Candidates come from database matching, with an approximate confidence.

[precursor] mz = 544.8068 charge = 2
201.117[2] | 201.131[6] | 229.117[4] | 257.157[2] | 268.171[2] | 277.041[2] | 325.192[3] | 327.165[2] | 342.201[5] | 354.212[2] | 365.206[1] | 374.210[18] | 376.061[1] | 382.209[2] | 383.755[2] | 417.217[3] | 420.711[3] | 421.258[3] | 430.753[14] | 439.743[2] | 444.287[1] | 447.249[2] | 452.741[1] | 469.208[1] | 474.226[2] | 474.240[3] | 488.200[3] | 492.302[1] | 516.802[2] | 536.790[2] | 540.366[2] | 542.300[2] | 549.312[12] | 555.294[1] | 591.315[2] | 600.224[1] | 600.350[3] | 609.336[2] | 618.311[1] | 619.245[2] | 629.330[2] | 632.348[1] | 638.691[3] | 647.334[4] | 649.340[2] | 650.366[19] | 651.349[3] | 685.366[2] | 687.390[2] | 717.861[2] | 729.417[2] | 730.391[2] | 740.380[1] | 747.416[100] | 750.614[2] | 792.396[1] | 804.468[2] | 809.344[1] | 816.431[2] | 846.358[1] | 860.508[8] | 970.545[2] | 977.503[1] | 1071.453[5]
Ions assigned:
ion	m/z
y7	747.416
y6	650.366
y7^2	374.210
y8^2	430.753
y5	549.312
y8	860.508
b3	342.201
b2	229.117
y3	421.258
y7-17	730.391
y2-17	257.157
internal-PTGA	327.165
y7-18	729.417
y7-18^2	365.206
y4	492.302
y6-18	632.348
Putative IDs:
#1 DLLPTGAFVR (0.99)
Mods: none
Formula: C50H81N13O14
Mass error: -3.3 ppm
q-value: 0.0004
Protein: Putative acyl-CoA synthetase CCNA_01223 (CCNA_01223, A0A0H3C605)
Position in protein: 247-256

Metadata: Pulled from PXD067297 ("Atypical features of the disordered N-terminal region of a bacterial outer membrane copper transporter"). The sample comes from Caulobacter vibrioides NA1000. Experimental condition: strain: NA1000; medium: PYE. Protease: trypsin. Instrument | timsTOF Pro.